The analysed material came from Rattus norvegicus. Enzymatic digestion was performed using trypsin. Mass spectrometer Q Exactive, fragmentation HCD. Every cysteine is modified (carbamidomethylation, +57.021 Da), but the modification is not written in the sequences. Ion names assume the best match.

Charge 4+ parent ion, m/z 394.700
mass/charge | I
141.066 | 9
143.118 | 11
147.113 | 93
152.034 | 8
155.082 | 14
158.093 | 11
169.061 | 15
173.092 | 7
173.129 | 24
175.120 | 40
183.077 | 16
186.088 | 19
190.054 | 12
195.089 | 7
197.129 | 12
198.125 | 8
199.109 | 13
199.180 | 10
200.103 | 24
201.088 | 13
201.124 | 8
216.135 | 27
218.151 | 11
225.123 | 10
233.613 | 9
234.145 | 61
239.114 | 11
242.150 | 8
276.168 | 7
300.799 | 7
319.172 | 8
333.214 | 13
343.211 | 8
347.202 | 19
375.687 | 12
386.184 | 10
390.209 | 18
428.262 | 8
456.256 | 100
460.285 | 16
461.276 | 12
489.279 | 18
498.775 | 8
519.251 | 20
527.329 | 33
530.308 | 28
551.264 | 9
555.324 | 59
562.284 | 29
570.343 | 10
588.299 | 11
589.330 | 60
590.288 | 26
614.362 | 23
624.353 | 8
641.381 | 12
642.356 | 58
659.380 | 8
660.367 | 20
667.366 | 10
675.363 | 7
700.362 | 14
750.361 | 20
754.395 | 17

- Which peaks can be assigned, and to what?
  - y1+ +R, 175.120
- y3+ +SG, 319.172
- y4+ +A, 390.209
- y5+ +E, 519.251
- y6+ +A, 590.288
- b4++, 233.613
- b7+ +LGN, 750.361
- b7++, 375.687
- y1-NH3+, 158.093

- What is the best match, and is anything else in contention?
  HRGDLGNVHAEASGR
Est. probability: 99%

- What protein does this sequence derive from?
  Copper chaperone for superoxide dismutase (Ccs, Q9JK72), residues 164 to 178.

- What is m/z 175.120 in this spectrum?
  At m/z 175.120: y1+, corresponding to the last residue (R), charge 1+.